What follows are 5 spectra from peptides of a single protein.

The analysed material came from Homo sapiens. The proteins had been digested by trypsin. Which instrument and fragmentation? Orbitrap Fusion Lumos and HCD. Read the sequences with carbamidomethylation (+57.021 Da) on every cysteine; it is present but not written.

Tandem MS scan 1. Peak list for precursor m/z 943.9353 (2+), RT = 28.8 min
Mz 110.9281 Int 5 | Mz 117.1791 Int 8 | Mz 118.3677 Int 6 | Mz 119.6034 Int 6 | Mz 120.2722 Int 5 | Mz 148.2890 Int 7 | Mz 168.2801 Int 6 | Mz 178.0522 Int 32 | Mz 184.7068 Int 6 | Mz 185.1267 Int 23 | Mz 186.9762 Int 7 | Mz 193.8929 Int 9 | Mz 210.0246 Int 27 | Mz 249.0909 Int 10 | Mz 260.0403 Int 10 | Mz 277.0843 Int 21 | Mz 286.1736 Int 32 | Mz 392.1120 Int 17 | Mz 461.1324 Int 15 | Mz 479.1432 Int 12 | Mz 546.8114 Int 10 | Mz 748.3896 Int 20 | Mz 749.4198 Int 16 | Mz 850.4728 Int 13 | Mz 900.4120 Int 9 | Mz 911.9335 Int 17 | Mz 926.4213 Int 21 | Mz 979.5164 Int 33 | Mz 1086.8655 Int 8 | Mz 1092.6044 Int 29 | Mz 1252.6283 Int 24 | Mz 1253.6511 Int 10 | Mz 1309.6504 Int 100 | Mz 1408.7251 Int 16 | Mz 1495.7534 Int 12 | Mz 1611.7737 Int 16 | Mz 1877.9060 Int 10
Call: M(ox)EDSVGCLETAEEVK(+8)R(+10)
Reliability: high
Fragment annotation: [(1309.6504, "y11"), (979.5164, "y8"), (1092.6044, "y9"), (1252.6283, "y10"), (185.1267, "y1"), (277.0843, "b2"), (911.9335, "precursor-64(2+)"), (392.1120, "b3"), (749.4198, "y6"), (1408.7251, "y12"), (461.1324, "b4-18"), (850.4728, "y7"), (1495.7534, "y13"), (479.1432, "b4"), (249.0909, "a2")]

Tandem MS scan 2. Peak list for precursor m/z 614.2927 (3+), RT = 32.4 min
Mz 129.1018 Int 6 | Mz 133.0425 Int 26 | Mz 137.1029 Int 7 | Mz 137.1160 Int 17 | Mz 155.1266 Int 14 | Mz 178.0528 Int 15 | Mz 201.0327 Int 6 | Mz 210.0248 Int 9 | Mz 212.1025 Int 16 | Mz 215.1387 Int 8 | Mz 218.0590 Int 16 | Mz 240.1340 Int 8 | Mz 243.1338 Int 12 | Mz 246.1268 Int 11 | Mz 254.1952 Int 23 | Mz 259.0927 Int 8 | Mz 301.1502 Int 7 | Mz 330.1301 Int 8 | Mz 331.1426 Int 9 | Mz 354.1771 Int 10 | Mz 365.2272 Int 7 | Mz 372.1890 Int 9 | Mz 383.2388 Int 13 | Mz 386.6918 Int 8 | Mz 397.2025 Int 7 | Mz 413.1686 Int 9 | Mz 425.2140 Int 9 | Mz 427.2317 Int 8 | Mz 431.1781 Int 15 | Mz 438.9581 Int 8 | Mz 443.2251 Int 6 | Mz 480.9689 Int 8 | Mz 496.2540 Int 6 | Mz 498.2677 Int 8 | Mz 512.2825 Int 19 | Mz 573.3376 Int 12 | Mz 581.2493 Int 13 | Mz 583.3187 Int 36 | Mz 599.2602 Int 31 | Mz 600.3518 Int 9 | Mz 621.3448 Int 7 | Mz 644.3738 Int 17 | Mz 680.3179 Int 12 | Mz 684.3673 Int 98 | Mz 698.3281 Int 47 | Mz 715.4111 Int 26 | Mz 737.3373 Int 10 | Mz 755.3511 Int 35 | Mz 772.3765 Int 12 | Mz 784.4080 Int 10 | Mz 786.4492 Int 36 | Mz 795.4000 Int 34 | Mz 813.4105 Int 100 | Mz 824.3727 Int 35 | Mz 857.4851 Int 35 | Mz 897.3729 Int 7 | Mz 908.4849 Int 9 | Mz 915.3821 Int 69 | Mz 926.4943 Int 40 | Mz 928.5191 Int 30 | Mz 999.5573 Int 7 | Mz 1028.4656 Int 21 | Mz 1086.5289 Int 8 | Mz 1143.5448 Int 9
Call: K(+8)MEDSVGCLETAEEVK(+8)
Reliability: high
Fragment annotation: [(813.4105, "y7"), (684.3673, "y6"), (915.3821, "b8"), (698.3281, "b6"), (926.4943, "y8"), (583.3187, "y5"), (755.3511, "b7"), (795.4000, "y7-18"), (599.2602, "b5"), (133.0425, "C(cam) immonium"), (254.1952, "y2"), (1028.4656, "b9"), (512.2825, "y4"), (137.1160, "y1-18"), (218.0590, "int(GC)"), (431.1781, "int(EDSV)"), (155.1266, "y1"), (581.2493, "b5-18"), (383.2388, "y3"), (243.1338, "int(LE)"), (680.3179, "b6-18"), (737.3373, "b7-18"), (908.4849, "y8-18"), (1143.5448, "y10"), (331.1426, "int(GCL)"), (215.1387, "int(LE-28)"), (1086.5289, "y9"), (330.1301, "int(AEE)"), (259.0927, "int(EE)"), (365.2272, "y3-18"), (897.3729, "b8-18"), (397.2025, "b3")]

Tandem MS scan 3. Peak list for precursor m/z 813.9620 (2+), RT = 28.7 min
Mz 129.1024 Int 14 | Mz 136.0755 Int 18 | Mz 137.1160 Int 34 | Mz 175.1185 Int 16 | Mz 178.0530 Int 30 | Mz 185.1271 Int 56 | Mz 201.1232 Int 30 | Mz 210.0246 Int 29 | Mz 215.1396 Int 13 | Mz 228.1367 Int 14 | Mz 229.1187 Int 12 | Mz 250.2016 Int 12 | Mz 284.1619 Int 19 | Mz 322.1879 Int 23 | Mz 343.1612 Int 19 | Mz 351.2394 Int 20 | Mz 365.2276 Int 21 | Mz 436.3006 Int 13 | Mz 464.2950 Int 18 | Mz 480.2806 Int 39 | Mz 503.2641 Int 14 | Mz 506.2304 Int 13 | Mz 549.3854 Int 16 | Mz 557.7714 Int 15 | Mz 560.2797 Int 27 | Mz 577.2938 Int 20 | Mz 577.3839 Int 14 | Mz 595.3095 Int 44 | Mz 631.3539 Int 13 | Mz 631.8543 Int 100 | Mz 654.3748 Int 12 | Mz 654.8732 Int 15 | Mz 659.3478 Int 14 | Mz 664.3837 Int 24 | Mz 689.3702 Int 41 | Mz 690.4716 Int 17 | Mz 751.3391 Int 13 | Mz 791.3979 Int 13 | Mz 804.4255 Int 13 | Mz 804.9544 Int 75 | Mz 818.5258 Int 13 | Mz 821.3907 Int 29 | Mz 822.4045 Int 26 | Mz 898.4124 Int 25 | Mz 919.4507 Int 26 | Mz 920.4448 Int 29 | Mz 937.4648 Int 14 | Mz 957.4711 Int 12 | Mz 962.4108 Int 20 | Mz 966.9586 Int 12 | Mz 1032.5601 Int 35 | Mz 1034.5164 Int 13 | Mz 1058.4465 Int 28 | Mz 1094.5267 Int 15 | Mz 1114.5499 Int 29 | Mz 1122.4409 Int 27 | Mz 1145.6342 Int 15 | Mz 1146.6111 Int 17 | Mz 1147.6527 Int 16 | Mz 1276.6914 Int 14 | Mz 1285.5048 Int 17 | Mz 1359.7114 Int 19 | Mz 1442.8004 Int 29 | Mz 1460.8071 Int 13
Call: LK(+8)DVLLQVDDER(+10)R(+10)
Reliability: high
Fragment annotation: [(631.8543, "y10(2+)"), (804.9544, "precursor-18(2+)"), (185.1271, "y1"), (595.3095, "y4"), (689.3702, "y11(2+)"), (480.2806, "y3"), (920.4448, "y7-17"), (1442.8004, "b12"), (919.4507, "y7-18"), (365.2276, "b3"), (351.2394, "y2"), (577.2938, "y4-18"), (1359.7114, "y11-18"), (343.1612, "int(QVD)"), (464.2950, "b4"), (690.4716, "b6"), (1146.6111, "y9-17"), (1147.6527, "b10"), (549.3854, "a5"), (1145.6342, "y9-18"), (577.3839, "b5"), (937.4648, "y7"), (1276.6914, "b11"), (228.1367, "int(QV)"), (436.3006, "a4"), (791.3979, "y6-18"), (818.5258, "b7"), (250.2016, "b2")]

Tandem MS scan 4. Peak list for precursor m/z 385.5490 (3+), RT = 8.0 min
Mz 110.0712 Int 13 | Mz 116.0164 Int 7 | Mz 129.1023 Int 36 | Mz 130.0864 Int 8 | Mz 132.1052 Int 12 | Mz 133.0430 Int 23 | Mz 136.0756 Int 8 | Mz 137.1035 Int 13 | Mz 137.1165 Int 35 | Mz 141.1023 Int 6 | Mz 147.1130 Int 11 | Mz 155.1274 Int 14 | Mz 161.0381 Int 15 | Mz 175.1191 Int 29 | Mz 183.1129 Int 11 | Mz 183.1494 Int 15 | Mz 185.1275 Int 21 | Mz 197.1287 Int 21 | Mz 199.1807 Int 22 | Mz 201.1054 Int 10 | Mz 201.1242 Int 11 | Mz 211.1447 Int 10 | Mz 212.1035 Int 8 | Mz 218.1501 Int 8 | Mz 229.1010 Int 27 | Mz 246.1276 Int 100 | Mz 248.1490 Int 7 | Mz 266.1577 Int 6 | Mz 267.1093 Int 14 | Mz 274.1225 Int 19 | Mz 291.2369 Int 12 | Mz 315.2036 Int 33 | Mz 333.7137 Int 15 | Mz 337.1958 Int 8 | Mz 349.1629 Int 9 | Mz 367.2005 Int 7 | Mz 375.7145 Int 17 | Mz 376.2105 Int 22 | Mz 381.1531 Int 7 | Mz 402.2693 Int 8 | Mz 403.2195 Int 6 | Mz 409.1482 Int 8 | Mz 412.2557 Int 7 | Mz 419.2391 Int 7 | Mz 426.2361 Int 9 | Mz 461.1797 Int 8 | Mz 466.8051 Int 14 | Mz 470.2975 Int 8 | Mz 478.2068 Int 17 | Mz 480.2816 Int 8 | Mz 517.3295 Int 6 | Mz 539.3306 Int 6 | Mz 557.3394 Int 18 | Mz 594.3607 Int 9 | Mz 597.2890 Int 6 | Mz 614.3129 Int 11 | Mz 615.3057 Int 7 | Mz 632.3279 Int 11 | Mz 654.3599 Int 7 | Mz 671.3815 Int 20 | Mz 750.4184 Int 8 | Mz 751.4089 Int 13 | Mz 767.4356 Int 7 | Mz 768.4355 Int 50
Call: CIIPNHEK(+8)K(+8)
Reliability: high
Fragment annotation: [(246.1276, "a2"), (768.4355, "y6"), (137.1165, "y1-18"), (133.0430, "a1"), (376.2105, "y6-17(2+)"), (671.3815, "y5"), (274.1225, "b2"), (557.3394, "y4"), (375.7145, "y6-18(2+)"), (478.2068, "int(PNHE)"), (155.1274, "y1"), (110.0712, "H immonium"), (751.4089, "y6-17"), (291.2369, "y2"), (614.3129, "int(PNHEK(+8))"), (349.1629, "int(PNH)"), (402.2693, "y3-18"), (750.4184, "y6-18"), (381.1531, "int(NHE)"), (654.3599, "y5-17"), (403.2195, "int(HEK(+8))"), (539.3306, "y4-18")]

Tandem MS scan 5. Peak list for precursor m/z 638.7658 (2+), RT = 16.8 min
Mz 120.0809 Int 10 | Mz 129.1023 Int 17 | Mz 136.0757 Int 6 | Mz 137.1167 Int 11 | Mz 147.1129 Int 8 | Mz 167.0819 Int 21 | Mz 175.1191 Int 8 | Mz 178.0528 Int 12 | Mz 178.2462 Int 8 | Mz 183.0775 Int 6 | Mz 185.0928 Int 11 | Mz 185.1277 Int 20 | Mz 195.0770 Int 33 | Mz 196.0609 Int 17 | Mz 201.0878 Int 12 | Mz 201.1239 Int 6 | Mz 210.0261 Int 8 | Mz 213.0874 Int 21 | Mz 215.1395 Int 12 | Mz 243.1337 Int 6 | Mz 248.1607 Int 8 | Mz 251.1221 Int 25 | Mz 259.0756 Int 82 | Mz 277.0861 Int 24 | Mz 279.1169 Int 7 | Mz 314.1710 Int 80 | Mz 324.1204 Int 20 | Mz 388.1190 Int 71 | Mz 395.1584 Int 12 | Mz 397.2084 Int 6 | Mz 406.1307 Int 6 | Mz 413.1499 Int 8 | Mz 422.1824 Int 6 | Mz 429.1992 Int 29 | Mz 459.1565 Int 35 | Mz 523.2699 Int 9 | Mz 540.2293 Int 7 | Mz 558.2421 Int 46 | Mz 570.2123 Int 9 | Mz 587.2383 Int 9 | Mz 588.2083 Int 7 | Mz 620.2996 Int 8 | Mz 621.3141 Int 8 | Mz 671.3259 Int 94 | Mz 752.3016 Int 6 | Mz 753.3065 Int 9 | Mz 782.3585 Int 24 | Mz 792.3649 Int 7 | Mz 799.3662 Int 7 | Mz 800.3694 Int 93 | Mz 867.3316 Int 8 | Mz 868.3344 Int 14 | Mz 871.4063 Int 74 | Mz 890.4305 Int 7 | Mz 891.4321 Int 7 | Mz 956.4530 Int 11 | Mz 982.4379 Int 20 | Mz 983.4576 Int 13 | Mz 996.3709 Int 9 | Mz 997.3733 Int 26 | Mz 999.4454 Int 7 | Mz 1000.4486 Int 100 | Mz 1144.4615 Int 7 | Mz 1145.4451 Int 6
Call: EM(ox)EAELEDER(+10)
Reliability: high
Fragment annotation: [(1000.4486, "y8"), (671.3259, "y5"), (800.3694, "y6"), (259.0756, "b2-18"), (314.1710, "y2"), (871.4063, "y7"), (388.1190, "b3-18"), (558.2421, "y4"), (459.1565, "b4-18"), (429.1992, "y3"), (277.0861, "b2"), (782.3585, "y6-18"), (213.0874, "b2-64"), (982.4379, "y8-18"), (185.1277, "y1"), (201.0878, "int(EA)"), (215.1395, "int(EL-28)"), (540.2293, "y4-18"), (406.1307, "b3"), (183.0775, "int(EA-18)"), (243.1337, "int(EL)")]

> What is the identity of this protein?
Myosin-9 (MYH9, P35579).